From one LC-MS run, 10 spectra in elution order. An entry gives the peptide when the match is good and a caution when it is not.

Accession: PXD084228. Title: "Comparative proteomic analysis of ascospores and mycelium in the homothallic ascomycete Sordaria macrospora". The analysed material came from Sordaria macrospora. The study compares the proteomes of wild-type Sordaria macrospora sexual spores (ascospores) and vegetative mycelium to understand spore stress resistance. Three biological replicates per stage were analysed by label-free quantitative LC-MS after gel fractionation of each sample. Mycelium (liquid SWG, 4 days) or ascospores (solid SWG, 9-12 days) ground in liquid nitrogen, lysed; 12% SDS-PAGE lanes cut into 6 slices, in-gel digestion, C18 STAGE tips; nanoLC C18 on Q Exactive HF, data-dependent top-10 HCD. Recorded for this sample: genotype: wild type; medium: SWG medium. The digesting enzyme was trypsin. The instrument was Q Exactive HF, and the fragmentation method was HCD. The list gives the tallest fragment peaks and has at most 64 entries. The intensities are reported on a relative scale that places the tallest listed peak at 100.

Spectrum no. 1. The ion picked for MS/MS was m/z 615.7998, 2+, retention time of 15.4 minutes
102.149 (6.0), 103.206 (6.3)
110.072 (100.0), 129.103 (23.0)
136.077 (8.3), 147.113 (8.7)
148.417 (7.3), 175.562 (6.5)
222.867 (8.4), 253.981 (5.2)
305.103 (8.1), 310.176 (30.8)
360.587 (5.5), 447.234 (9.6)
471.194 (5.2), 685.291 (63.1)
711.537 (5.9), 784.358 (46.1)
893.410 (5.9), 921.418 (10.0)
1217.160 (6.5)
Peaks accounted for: 147.11 y1, 310.18 y2, 447.23 y3, 471.19 b4, 685.29 b6, 784.36 b7, 921.42 b8, 129.10 y1-H2O, 110.07 immonium H, 136.08 immonium Y
Sequence: (+27.99)-RGDNVDVHYK, 70%

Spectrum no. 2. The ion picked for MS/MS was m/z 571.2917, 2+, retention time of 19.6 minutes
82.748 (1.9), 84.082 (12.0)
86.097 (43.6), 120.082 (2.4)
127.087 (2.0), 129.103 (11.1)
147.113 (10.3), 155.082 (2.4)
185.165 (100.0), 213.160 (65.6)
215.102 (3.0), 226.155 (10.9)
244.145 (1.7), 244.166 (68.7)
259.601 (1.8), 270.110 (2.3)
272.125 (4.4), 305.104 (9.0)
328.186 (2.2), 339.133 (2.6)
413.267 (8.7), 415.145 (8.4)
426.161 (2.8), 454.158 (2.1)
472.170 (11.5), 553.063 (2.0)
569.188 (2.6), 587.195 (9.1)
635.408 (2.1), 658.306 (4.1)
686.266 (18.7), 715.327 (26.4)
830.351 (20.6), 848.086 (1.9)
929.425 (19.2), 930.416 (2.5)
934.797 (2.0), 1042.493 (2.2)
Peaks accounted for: 147.11 y1, 244.17 y2, 658.31 y6, 715.33 y7, 830.35 y8, 929.43 y9, 213.16 b2, 129.10 y1-H2O, 226.16 y2-H2O, 272.13 y5-H2O 2+, 185.17 a2, 127.09 int(GP-CO), 155.08 int(GP), 215.10 int(VD), 270.11 int(DGP), 328.19 int(LVD), 415.15 int(PSS(+27.99)D), 84.08 immonium K-NH3, 86.10 immonium L/I
Sequence: VLVDGPSS(+27.99)DPK, 45%; else VLVDGPS(+27.99)SDPK, 45%
Positional isomers that this scan does not fully resolve.

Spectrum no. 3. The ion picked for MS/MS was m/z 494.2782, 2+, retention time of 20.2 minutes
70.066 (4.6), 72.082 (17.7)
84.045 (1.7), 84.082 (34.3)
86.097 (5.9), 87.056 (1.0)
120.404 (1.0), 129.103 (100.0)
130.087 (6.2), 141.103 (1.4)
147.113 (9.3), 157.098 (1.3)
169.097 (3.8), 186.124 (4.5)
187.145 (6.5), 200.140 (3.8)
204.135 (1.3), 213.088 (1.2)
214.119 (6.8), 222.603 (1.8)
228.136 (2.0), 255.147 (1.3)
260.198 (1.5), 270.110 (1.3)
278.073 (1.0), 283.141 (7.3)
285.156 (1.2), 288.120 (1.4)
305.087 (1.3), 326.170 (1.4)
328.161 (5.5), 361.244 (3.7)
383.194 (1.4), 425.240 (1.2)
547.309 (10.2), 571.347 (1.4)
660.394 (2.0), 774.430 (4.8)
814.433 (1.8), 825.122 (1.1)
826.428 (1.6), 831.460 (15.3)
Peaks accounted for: 147.11 y1, 260.20 y2, 361.24 y3, 547.31 y5, 660.39 y6, 774.43 y7, 831.46 y8, 157.10 b1, 214.12 b2, 328.16 b3, 130.09 y1-NH3, 814.43 y8-NH3, 129.10 a1, 186.12 a2, 200.14 int(NL-CO), 228.14 int(NL), 270.11 int(GET-H2O), 285.16 int(GNL), 288.12 int(GET), 72.08 immonium V, 84.05 immonium E-H2O, 84.08 immonium K-NH3, 86.10 immonium L/I, 87.06 immonium N
Sequence: (+57.02)-VGNLGETIK, 85%

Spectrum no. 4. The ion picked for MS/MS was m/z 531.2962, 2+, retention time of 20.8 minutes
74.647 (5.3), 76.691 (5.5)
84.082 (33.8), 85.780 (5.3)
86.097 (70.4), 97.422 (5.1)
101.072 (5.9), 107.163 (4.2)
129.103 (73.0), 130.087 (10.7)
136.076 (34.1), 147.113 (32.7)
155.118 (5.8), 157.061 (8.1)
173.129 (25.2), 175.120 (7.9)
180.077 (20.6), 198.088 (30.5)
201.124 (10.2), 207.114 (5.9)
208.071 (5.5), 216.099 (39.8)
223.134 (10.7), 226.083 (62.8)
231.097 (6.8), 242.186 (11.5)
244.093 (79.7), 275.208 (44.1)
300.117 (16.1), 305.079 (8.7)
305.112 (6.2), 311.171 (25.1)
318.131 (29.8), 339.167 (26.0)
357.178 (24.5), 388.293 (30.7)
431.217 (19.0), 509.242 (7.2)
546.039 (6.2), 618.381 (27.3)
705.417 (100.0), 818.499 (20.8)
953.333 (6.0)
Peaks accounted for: 147.11 y1, 275.21 y2, 388.29 y3, 618.38 y5, 705.42 y6, 818.50 y7, 157.06 b2, 244.09 b3, 357.18 b4, 129.10 y1-H2O, 130.09 y1-NH3, 226.08 b3-H2O, 339.17 b4-H2O, 216.10 a3, 173.13 int(SL-CO), 201.12 int(SL), 231.10 int(TE), 242.19 int(IK), 300.12 int(STE-H2O), 318.13 int(STE), 431.22 int(LSTE), 84.08 immonium K-NH3, 86.10 immonium L/I
Sequence: (+27.99)-AGSLSTEIKK, 90%

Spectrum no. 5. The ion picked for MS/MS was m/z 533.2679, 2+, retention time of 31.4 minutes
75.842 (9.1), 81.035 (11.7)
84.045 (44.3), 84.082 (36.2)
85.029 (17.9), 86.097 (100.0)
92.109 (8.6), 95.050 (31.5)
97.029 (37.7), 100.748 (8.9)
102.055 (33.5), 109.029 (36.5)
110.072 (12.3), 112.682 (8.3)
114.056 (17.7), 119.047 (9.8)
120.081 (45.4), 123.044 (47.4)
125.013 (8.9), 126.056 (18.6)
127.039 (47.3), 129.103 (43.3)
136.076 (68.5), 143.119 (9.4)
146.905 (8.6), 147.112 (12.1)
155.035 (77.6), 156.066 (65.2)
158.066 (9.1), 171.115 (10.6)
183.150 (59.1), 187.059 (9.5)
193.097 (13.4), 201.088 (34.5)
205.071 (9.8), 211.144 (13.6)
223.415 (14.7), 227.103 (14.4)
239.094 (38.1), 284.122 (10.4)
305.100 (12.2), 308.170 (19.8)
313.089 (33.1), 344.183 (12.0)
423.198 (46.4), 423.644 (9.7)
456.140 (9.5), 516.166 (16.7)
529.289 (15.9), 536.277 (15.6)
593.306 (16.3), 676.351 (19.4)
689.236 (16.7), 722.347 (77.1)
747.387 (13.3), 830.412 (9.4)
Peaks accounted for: 344.18 y3, 308.17 b2, 423.20 b3, 536.28 b4, 593.31 b5, 722.35 b6, 284.12 int(GEP), 84.05 immonium E-H2O, 86.10 immonium L/I, 102.06 immonium E, 110.07 immonium H
Sequence: LH(+57.02)DLGEPID, 60%; else (+57.02)-LHDLGEPID, 25%
Positional isomers that this scan does not fully resolve.

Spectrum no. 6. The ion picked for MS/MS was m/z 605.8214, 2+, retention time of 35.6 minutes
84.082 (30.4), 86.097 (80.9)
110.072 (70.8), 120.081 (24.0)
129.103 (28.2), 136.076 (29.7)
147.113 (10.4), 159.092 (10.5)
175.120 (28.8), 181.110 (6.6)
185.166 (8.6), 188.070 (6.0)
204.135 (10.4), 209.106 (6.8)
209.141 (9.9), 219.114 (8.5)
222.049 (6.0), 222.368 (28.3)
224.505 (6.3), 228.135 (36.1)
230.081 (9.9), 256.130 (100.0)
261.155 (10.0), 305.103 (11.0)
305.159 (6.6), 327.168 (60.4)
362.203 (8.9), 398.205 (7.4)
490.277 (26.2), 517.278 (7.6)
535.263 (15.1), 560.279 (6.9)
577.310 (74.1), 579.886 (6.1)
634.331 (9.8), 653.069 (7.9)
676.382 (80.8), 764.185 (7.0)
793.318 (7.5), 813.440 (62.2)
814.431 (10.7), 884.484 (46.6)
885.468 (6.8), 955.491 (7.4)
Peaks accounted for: 175.12 y1, 490.28 y4, 577.31 y5, 676.38 y6, 813.44 y7, 884.48 y8, 256.13 b2, 327.17 b3, 398.21 b4, 535.26 b5, 634.33 b6, 305.16 y2-NH3, 560.28 y5-NH3, 228.14 a2, 181.11 int(AH-CO), 209.11 int(AH), 219.11 int(AF), 86.10 immonium L/I, 110.07 immonium H, 120.08 immonium F
Sequence: (+27.99)-NLAAHVSPAFR, 85%

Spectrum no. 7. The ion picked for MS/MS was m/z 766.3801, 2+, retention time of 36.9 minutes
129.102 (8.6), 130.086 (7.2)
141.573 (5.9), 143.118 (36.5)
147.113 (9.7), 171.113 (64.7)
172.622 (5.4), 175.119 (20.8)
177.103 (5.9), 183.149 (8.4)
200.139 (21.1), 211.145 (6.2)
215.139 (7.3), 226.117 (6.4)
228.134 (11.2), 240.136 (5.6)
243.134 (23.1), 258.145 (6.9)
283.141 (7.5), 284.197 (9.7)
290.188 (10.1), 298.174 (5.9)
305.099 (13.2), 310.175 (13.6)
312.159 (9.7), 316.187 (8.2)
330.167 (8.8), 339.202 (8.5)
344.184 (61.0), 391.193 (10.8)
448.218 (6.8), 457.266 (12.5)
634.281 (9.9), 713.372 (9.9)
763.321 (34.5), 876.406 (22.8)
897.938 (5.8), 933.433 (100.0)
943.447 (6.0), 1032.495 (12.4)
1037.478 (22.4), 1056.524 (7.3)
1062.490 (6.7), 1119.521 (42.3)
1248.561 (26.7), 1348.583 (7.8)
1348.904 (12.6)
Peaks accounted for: 175.12 y1, 391.19 y3, 634.28 y5, 763.32 y6, 876.41 y7, 933.43 y8, 1032.50 y9, 1119.52 y10, 1248.56 y11, 171.11 b2, 284.20 b3, 143.12 a2, 215.14 int(LE-CO), 243.13 int(LE), 330.17 int(LES)
Sequence: AVLESVGIEAD(+57.02)SER, 45%; else AVLESVGIEADSE(+57.02)R, 25%
Positional isomers that this scan does not fully resolve.

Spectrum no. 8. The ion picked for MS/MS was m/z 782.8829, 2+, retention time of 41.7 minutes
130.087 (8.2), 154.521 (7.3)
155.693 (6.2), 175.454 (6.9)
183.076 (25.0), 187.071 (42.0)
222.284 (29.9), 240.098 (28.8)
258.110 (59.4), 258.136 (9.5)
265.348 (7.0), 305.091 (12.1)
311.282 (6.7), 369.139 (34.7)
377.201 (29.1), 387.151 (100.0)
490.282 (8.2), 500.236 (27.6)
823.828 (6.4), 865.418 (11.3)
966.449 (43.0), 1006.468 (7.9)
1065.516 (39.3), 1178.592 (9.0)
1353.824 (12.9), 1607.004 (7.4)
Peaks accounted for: 377.20 y3, 490.28 y4, 865.42 y7, 966.45 y8, 1065.52 y9, 1178.59 y10, 258.11 b3, 387.15 b4, 500.24 b5, 130.09 y1-NH3, 183.08 b2-H2O, 240.10 b3-H2O, 369.14 b4-H2O, 187.07 int(GE)
Sequence: (+27.99)-ATGEIVTC(+57.02)NTITEK, 85%

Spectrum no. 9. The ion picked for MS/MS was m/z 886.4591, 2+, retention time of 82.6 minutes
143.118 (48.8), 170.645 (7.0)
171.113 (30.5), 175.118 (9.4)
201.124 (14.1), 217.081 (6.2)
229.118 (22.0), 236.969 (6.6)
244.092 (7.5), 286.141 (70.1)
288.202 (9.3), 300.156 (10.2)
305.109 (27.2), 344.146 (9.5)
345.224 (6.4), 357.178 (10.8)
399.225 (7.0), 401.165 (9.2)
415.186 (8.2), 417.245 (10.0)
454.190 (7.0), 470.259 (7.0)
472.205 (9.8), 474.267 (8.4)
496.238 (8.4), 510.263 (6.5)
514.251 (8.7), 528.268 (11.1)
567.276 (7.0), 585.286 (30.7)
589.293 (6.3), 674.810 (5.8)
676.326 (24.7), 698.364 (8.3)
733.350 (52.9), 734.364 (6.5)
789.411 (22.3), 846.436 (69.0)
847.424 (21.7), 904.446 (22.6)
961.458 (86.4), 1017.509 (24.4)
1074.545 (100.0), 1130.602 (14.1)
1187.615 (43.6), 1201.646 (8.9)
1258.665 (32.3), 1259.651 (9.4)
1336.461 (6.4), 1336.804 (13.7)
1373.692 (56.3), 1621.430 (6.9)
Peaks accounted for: 175.12 y1, 288.20 y2, 417.25 y3, 589.29 y4, 676.33 y5, 733.35 y6, 846.44 y7, 961.46 y8, 1074.55 y9, 1187.62 y10, 1258.67 y11, 1373.69 y12, 171.11 b2, 286.14 b3, 399.23 b4, 514.25 b5, 585.29 b6, 698.36 b7, 496.24 b5-H2O, 567.28 b6-H2O, 143.12 a2, 201.12 int(ID-CO), 229.12 int(ID), 300.16 int(LDA), 344.15 int(DLD)
Sequence: GIDLDALLDLGSD(+57.02)ELR, 40%; else GIDLDALLDLGSDE(+57.02)LR, 35%
Positional isomers that this scan does not fully resolve.

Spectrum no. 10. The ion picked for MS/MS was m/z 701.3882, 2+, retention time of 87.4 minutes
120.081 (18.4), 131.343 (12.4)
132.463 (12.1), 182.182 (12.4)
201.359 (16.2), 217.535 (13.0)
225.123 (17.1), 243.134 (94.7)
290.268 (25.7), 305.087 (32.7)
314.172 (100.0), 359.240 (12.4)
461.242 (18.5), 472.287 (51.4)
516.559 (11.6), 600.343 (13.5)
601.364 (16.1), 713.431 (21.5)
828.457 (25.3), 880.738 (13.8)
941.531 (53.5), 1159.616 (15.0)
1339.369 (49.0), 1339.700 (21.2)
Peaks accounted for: 472.29 y4, 600.34 y5, 713.43 y6, 828.46 y7, 941.53 y8, 243.13 b2, 314.17 b3, 461.24 b4, 225.12 b2-H2O, 120.08 immonium F
Sequence: (+27.99)-TLAFLDIQPLSR, 90%